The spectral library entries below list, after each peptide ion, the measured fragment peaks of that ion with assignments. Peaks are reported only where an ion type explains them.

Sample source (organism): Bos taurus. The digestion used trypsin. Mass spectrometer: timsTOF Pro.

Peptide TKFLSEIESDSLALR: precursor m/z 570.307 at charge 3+
359.242/31% y3
472.326/28% y4
490.301/12% b4
559.357/72% y5
674.380/85% y6
706.376/75% b6
743.411/12% y7-18
761.417/100% y7
801.451/13% b7-18
819.457/26% b7
872.445/26% y8-18
890.455/60% y8
948.507/17% b8
Confidence in the match: 99%

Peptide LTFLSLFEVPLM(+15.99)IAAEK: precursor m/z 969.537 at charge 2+
344.195/8% b3-18
347.191/2% y3
362.211/13% b3
418.233/4% y4
447.297/2% a4
475.294/7% b4
531.310/3% y5
544.315/17% b5-18
562.324/14% b5
647.413/4% a6
657.398/18% b6-18
675.407/21% b6
804.467/6% b7-18
822.477/9% b7
888.484/75% y8
933.505/7% b8-18
951.514/20% b8
987.552/21% y9
1032.584/3% b9-18
1050.588/17% b9
1116.595/27% y10
1263.662/25% y11
1376.754/4% y12
1463.781/3% y13
1576.850/6% y14
1723.942/9% y15
1938.063/100% precursor
Confidence in the match: 99%

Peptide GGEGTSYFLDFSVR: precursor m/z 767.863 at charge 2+
244.093/5% b3
301.116/4% b4
361.221/7% y3
384.151/13% b5-18
402.165/5% b5
471.183/15% b6-18
489.191/10% b6
508.286/12% y4
623.315/27% y5
634.248/12% b7-18
652.254/9% b7
718.397/4% y6-18
736.401/39% y6
739.346/4% y13^2
781.309/5% b8-18
799.330/6% b8
883.466/59% y7
894.392/3% b9-18
912.410/9% b9
1046.528/33% y8
1133.558/27% y9
1273.630/6% y11-18
1291.630/9% y11
1402.662/4% y12-18
1420.675/8% y12
1534.718/100% precursor
Confidence in the match: 99%